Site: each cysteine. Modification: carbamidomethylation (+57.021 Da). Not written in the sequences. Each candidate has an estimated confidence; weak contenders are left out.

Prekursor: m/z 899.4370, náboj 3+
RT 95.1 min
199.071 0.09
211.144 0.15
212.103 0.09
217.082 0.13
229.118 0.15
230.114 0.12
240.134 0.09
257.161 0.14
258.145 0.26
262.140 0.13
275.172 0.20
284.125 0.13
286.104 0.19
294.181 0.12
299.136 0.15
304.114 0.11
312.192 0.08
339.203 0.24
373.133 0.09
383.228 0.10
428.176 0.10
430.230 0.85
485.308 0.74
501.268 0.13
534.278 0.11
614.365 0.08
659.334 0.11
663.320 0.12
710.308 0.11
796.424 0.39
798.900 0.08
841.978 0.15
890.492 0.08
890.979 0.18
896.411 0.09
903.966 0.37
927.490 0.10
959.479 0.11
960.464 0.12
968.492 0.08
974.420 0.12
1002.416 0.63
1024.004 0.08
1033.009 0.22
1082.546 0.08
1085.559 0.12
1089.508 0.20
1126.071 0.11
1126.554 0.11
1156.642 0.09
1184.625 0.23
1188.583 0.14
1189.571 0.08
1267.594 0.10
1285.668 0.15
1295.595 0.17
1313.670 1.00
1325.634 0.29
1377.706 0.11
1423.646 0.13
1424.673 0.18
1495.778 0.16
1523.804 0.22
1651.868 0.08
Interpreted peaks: y2 +DK = 262.140; y4 +PA = 430.230; y5 +A = 501.268; y7 +SA = 659.334; y10 +ATE = 960.464; y11 +E = 1089.508; y12 +V = 1188.583; y13 +H = 1325.634; y13^2 = 663.320; y16^2 +TAV = 798.900; y18^2 +PI = 903.966; y19^2 +E = 968.492; y20^2 +E = 1033.009; y21^2 +V = 1082.546; b3 +AAS = 230.114; y19-H2O^2 = 959.479; y20-H2O^2 = 1024.004; b3-H2O = 212.103; b4-H2O = 299.136; b5-H2O = 428.176; internal AAP = 240.134; internal PAD = 284.125; internal SSE-H2O = 286.104; internal PIT-H2O = 294.181; internal SSE = 304.114; internal PIT = 312.192; internal PITA = 383.228
Peptide matches:
1) AASSESVEEPITAVHVEATESAAPADK (very strong, 99%)
Modifications: none | Backbone bonds with an ion: 14 of 26 | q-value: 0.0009 | Cleavage: one end was not made by the enzyme | Stretches of unproven order: A1-S3, S4-S6, P10-I11, T12-V14, A18-E20, S21-A22, P24-A25, D26-K27

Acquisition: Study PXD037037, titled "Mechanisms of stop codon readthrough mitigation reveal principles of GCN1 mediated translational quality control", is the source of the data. Species listed for the study: Caenorhabditis elegans and Homo sapiens. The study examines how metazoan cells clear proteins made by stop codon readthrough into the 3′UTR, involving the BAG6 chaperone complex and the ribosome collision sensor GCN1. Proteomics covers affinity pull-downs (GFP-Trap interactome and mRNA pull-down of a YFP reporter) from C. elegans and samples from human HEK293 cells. The digestion used trypsin. Tandem mass spectra were obtained on Q Exactive HF by means of HCD fragmentation.